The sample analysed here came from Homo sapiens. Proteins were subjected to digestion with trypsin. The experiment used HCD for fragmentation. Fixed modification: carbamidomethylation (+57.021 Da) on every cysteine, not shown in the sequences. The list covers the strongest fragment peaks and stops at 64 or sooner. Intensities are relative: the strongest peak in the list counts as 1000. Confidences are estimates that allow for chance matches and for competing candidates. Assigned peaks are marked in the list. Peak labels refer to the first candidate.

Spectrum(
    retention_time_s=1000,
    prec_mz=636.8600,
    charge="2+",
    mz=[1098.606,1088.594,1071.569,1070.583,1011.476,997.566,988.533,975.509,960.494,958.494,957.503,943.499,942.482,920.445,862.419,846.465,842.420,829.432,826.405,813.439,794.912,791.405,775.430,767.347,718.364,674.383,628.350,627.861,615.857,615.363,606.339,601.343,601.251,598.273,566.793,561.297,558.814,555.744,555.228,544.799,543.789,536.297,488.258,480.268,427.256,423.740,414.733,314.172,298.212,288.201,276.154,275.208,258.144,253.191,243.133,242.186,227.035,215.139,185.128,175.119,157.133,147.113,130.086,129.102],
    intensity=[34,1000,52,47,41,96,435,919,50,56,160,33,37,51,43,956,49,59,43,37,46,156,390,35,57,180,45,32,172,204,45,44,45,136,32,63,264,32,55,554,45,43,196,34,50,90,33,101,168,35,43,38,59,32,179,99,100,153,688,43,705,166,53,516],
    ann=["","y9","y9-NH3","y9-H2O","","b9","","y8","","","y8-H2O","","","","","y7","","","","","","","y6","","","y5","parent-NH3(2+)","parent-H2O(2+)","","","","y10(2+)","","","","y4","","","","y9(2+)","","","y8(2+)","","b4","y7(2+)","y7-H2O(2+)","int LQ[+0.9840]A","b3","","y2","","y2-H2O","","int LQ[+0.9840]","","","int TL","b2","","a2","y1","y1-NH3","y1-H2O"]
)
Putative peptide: AILQ[+0.9840]ATLREEK
Confidence: 0.99
PTMs: deamidation on Q4; Monoisotopic mass: 1271.7085 Da; Cleavages seen: 9 of 10; Species: Homo sapiens; Order taken from the database: R8-E9